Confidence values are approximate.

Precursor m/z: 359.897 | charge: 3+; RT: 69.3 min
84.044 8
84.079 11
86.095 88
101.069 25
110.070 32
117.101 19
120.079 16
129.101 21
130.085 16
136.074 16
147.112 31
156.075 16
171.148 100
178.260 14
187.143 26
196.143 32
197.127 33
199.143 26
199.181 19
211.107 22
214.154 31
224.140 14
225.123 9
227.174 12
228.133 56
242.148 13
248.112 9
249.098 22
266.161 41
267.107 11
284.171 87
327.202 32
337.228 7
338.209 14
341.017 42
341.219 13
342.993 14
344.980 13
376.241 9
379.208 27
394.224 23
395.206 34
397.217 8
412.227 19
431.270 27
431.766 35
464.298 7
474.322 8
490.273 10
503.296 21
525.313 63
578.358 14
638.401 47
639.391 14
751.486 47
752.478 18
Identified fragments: 84.044 imm. Q-NH3; 84.079 imm. K-NH3; 86.095 imm. L/I; 101.069 imm. Q; 110.070 imm. H; 129.101 y1-H2O; 130.085 y1-NH3; 147.112 y1; 171.148 a2; 199.143 b2; 199.181 int. LI-CO; 214.154 int. QL-CO; 227.174 int. LI; 228.133 int. VQ; 242.148 int. QL; 266.161 y2-H2O; 284.171 y2; 327.202 b3; 341.219 int. VQL; 376.241 y6^2; 379.208 int. LQH; 395.206 y3-NH3; 412.227 y3; 431.766 y7-NH3^2; 525.313 y4; 638.401 y5; 751.486 y6
Plausible peptides:
  VVQLILQHK 0.99
Theoretical neutral mass: 1076.6706 Da | Explained intensity: 65% | Bond coverage: 7 of 8 | Observed mass: 1076.669 Da

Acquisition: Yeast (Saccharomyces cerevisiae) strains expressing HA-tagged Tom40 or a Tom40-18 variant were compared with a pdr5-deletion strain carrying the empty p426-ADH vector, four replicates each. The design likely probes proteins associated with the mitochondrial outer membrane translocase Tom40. Sample details: organism: Saccharomyces cerevisiae. Enzyme used for proteolysis: trypsin. How were the ions fragmented? By HCD.